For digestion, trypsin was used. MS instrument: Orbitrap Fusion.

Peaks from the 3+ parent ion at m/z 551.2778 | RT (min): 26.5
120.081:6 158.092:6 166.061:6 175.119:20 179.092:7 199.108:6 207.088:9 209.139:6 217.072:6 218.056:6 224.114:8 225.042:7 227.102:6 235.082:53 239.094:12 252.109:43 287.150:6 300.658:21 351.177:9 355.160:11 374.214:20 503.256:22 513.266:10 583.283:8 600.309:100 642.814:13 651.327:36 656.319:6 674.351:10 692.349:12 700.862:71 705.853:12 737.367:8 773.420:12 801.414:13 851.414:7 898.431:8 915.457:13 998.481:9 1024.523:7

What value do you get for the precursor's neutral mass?
With 1.00728 as the proton mass, (m/z − 1.00728) × 3 = 1650.812 Da.

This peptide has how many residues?
It has 13 residues.

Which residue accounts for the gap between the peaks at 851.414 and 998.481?
They sit 147.067 apart, and that matches phenylalanine (F) (residue mass 147.068).

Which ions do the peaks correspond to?
120.081: imm. F, 158.092: y1-NH3, 175.119: y1, 199.108: PE-CO internal, 224.114: a2, 227.102: PE internal, 235.082: b2-NH3, 252.109: b2, 300.658: y5^2, 351.177: b3, 355.160: PEQ internal, 374.214: y3, 503.256: y4, 513.266: y12^3, 583.283: y5-NH3, 600.309: y5, 642.814: y10-NH3^2, 651.327: y10^2, 692.349: y11-NH3^2, 700.862: y11^2, 737.367: y6, 773.420: a6, 801.414: b6, 851.414: y7, 898.431: b7-NH3, 915.457: b7, 998.481: y8

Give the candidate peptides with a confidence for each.
NHVFRFNHPEQAR
P(correct): 0.99
Also possible: none